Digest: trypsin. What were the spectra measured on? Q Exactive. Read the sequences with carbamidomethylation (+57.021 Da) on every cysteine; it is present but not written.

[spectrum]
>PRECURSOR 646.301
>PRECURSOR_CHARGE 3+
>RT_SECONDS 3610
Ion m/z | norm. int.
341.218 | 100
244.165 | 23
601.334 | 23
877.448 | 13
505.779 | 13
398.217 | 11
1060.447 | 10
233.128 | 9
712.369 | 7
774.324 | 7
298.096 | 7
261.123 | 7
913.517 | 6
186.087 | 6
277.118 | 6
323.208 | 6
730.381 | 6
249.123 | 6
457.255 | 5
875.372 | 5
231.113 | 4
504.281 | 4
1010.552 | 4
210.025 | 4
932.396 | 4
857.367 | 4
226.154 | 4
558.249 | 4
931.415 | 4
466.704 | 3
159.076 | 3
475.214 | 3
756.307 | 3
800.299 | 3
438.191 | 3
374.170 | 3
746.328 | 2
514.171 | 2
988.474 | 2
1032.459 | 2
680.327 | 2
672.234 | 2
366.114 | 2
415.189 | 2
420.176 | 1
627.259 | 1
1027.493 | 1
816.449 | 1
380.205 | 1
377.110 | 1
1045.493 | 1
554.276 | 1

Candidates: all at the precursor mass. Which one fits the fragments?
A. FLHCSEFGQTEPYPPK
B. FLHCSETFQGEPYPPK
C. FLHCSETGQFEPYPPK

C

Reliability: 0.99
Fragment ions:
* 341.218 = y3
* 244.165 = y2
* 601.334 = y5
* 877.448 = y7
* 398.217 = b3
* 1060.447 = b9
* 233.128 = int(PY-CO)
* 712.369 = y6-H2O
* 774.324 = b6
* 298.096 = int(HC)
* 261.123 = int(PY)
* 186.087 = int(GQ)
* 277.118 = int(FE)
* 323.208 = y3-H2O
* 730.381 = y6
* 249.123 = int(FE-CO)
* 875.372 = b7
* 504.281 = y4
* 932.396 = b8
* 857.367 = b7-H2O
* 226.154 = y2-H2O
* 558.249 = b4
* 466.704 = b8^2+
* 159.076 = int(TG)
* 756.307 = b6-H2O
* 438.191 = b7^2+
* 374.170 = int(FEP)
* 746.328 = a6
* 514.171 = int(HCSE)
* 988.474 = y8-NH3
* 1032.459 = a9
* 380.205 = b3-H2O
* 377.110 = int(CSE)
* 1045.493 = y9-NH3